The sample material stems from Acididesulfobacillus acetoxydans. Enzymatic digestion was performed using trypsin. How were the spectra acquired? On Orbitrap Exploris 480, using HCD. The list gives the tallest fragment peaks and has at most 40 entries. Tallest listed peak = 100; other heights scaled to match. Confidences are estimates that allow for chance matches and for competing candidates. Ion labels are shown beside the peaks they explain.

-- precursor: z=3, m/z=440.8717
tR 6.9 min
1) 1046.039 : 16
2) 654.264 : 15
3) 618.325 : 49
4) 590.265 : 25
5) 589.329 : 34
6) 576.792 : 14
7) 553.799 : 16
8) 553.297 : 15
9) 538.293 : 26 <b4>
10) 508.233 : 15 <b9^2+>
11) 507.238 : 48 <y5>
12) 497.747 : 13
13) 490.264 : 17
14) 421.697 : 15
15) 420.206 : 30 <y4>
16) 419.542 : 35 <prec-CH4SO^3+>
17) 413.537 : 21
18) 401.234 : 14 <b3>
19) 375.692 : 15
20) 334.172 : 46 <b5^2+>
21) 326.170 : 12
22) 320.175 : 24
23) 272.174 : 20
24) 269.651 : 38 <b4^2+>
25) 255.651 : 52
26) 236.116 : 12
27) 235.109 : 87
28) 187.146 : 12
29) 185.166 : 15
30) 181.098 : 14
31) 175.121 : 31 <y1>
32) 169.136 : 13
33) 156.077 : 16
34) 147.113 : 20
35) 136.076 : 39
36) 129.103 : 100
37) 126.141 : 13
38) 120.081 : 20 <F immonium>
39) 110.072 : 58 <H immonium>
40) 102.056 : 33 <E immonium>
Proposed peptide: RFPHEM(+15.99)SGGMR
Probability: 99%
Alternatives: -
Chemical formula: C54H85N19O16S2 | Monoisotopic mass: 1319.5863 Da | Error: +5.3 ppm | Matched intensity: 36% | Cleavages seen: 7 of 10 | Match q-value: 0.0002 | Protein: ABC transporter (DEACI_2836, A0A8S0VXQ4) | Location: 151-161 | Taxon: Acididesulfobacillus acetoxydans | Neutral mass: 1319.593 Da